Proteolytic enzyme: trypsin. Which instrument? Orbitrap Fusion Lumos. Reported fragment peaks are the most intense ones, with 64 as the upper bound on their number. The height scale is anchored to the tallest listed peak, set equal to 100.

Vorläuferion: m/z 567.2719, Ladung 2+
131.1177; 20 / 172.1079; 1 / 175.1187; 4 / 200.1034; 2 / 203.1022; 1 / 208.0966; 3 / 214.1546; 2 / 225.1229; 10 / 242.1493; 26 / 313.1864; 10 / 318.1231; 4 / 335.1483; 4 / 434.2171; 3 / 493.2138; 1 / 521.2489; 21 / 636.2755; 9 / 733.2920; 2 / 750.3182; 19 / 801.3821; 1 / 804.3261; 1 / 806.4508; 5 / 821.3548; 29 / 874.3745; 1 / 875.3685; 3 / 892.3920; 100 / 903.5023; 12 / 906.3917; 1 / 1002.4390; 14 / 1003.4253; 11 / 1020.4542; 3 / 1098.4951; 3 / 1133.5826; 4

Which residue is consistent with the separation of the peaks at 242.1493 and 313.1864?
Subtraction gives 71.0371, which matches the residue mass of alanine (A) (71.0371).

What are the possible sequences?
1. LQAANDSVC[Carbamidomethyl]R - very high

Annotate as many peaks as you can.
172.11 is internal QA-CO, 175.12 is y1, 200.10 is internal QA, 214.15 is a2, 225.12 is b2-NH3, 242.15 is b2, 313.19 is b3, 318.12 is y2-NH3, 335.15 is y2, 434.22 is y3, 521.25 is y4, 636.28 is y5, 733.29 is y6-NH3, 750.32 is y6, 804.33 is y7-NH3, 821.35 is y7, 874.37 is y8-H2O, 875.37 is y8-NH3, 892.39 is y8, 1002.44 is y9-H2O, 1003.43 is y9-NH3, 1020.45 is y9

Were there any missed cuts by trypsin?
No missed sites.

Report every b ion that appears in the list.
b2 and b3.

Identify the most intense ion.
Ion: y8. m/z: 892.3920. Corresponds to the last 8 residues (AANDSVCR), charge 1+.

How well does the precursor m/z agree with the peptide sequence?
Computed m/z 567.2720, giving -0.2 ppm error.